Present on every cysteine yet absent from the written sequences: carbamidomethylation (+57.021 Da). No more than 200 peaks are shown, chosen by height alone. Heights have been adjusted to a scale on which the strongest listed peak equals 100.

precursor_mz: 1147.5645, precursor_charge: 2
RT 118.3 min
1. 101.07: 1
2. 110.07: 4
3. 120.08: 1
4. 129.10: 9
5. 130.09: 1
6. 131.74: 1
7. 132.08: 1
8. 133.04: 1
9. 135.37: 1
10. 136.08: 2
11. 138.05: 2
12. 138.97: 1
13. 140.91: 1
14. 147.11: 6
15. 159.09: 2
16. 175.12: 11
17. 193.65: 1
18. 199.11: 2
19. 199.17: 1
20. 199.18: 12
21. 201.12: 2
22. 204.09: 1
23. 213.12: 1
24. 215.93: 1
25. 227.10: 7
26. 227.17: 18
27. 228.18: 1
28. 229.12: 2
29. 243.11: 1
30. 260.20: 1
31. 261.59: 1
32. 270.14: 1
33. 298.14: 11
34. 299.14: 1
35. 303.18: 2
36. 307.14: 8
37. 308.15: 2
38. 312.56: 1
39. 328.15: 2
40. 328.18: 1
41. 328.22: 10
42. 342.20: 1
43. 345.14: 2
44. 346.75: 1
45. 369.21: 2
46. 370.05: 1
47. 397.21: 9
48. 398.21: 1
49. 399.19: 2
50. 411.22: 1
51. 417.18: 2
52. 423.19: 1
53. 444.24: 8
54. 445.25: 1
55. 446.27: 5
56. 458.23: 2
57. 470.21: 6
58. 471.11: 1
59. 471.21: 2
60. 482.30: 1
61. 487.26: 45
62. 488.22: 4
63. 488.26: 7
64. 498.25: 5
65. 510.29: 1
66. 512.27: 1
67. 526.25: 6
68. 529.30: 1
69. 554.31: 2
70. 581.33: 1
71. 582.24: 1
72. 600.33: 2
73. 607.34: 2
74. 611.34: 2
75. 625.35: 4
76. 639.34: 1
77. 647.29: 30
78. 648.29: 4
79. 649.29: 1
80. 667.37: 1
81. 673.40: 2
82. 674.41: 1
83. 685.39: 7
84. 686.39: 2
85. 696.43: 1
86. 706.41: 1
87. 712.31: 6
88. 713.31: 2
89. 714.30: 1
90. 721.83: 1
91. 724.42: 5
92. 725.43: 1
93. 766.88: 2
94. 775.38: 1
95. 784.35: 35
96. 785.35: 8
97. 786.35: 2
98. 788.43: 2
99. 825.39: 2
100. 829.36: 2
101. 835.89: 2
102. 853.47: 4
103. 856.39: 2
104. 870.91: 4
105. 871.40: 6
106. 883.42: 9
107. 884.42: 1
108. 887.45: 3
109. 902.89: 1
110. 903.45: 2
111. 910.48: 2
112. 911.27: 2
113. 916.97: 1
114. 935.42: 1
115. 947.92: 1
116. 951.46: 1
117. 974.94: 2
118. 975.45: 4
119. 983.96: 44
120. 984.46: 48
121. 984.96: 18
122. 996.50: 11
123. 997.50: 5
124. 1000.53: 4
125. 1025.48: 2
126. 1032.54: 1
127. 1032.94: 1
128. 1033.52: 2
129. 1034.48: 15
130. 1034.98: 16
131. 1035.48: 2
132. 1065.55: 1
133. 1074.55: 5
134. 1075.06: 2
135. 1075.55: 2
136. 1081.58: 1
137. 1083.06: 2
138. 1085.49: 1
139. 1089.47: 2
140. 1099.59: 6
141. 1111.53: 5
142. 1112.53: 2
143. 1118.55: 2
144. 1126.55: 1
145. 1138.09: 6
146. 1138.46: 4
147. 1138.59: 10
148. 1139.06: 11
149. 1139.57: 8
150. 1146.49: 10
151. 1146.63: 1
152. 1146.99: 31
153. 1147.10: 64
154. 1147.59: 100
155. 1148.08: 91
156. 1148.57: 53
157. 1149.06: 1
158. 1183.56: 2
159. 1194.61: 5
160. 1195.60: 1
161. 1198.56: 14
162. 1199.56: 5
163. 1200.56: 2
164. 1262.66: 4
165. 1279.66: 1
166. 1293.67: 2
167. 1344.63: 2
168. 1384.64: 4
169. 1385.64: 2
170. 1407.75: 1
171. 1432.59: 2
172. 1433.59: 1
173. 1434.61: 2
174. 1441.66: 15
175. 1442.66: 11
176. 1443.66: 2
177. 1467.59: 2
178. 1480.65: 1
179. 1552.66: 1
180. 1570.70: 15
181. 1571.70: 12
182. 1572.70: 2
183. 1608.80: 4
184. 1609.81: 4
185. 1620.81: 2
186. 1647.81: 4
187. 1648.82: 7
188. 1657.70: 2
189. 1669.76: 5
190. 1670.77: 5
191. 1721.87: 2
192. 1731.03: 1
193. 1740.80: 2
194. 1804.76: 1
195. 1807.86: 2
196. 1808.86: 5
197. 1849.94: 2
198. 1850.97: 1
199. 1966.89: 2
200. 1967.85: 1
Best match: LLTPEAVEGWSDLVHCPSQR
Probability: 99%
Molecular formula: C100H156N28O32S
Protein: Divergent protein kinase domain 2A (DIPK2A, Q8NDZ4)
Protein positions: 155-174
Protein's organism: Homo sapiens
Residues whose order the peaks leave open: P17-S18
Assigned peaks: 101.07 immonium Q; 110.07 immonium H; 133.04 immonium C(cam); 159.09 immonium W; 175.12 y1; 199.11 internal-TP; 199.18 a2; 201.12 internal-VE-CO; 227.10 internal-PE; 227.17 b2; 228.18 b2 M+1; 229.12 internal-VE; 298.14 internal-PEA; 299.14 internal-PEA M+1; 303.18 y2; 328.15 internal-TPE; 328.18 internal-DLV; 328.22 b3; 397.21 internal-PEAV; 398.21 internal-PEAV M+1; 399.19 internal-TPEA; 487.26 y4; 488.26 y4 M+1; 526.25 internal-PEAVE; 554.31 b5; 607.34 b6-H2O; 625.35 b6; 647.29 y5; 648.29 y5 M+1; 649.29 y5 M+2; 696.43 a7; 706.41 b7-H2O; 724.42 b7; 725.43 b7 M+1; 784.35 y6; 785.35 y6 M+1; 853.47 b8; 870.91 y15²⁺; 871.40 y15²⁺ M+1; 883.42 y7; 884.42 y7 M+1; 910.48 b9; 935.42 y16²⁺; 974.94 y17-H2O²⁺; 975.45 y17-NH3²⁺; 983.96 y17²⁺; 984.46 y17²⁺ M+1; 984.96 y17²⁺ M+2; 996.50 y8; 997.50 y8 M+1; 1025.48 y18-H2O²⁺; 1034.48 y18²⁺; 1034.98 y18²⁺ M+1; 1035.48 y18²⁺ M+2; 1111.53 y9; 1112.53 y9 M+1; 1198.56 y10; 1199.56 y10 M+1; 1200.56 y10 M+2; 1384.64 y11; 1385.64 y11 M+1; 1441.66 y12; 1442.66 y12 M+1; 1443.66 y12 M+2; 1570.70 y13; 1571.70 y13 M+1; 1572.70 y13 M+2; 1669.76 y14; 1670.77 y14 M+1; 1740.80 y15; 1807.86 b16; 1966.89 y17

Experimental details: The sample was prepared from Homo sapiens. Conditions of this sample: method: strong cation exchange fractionation; extract: strong cation exchange peptide fraction; fraction: SCX fraction X. Digested with trypsin. Fragmentation mode: HCD.